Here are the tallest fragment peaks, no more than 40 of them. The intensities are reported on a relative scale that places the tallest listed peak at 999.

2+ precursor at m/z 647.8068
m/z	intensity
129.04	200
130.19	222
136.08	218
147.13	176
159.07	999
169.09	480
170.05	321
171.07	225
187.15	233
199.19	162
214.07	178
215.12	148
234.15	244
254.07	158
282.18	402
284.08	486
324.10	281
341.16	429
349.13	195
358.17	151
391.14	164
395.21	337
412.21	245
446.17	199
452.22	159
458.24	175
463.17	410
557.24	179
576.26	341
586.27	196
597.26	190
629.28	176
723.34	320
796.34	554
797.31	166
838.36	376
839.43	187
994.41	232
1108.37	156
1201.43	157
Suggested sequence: WNGVDFINDSK
Probability: 0.99
Formula: C58H83N15O19 | Mass error: +0.1 ppm | Explained intensity: 38% | Observed mass: 1293.599 Da | Stretches of unproven order: none
Peaks accounted for:
ion	m/z
y1	147.13
y2	234.15
y3	349.13
y4	463.17
y5	576.26
y6	723.34
y7	838.36
y9	994.41
y10	1108.37
b3	358.17
y1-H2O	129.04
y4-NH3	446.17
b2-NH3	284.08
b3-NH3	341.16
y7 13C	839.43

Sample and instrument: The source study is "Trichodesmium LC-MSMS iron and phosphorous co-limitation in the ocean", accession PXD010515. The sample originates from Trichodesmium erythraeum IMS101. Proteins were subjected to digestion with trypsin. Acquisition was done on Orbitrap Fusion. Fragment masses are of low resolution, good to about 0.5 m/z.